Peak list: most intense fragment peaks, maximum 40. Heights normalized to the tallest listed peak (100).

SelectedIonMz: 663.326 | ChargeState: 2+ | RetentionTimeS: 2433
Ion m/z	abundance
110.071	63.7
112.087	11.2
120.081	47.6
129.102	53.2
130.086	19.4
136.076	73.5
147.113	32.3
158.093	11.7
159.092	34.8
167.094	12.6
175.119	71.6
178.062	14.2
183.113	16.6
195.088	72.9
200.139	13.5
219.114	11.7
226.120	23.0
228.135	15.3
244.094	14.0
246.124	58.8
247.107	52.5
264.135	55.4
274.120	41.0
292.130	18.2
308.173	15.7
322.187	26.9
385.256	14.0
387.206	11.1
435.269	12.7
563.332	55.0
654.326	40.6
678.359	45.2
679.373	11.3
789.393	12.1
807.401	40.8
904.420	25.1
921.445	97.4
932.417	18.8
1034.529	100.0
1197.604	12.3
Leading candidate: QYLNEDQIFR
Chance of being right: 99%
PTMs: none | Elemental formula: C59H88N16O19 | Explained intensity: 61% | Backbone bonds with an ion: 8 of 9 | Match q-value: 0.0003
Ion assignments:
  175.12 y1
  322.19 y2
  435.27 y3
  563.33 y4
  678.36 y5
  807.40 y6
  921.45 y7
  1034.53 y8
  292.13 b2
  158.09 y1-17
  789.39 y6-18
  904.42 y7-17
  274.12 b2-18
  387.21 b3-18
  264.14 a2
  654.33 prec-18^2
  200.14 LN-28 internal
  228.14 LN internal
  244.09 NE internal
  112.09 Imm-R-17
  120.08 Imm-F
  136.08 Imm-Y

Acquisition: The proteins underwent trypsin digestion. Fragmentation technique: HCD.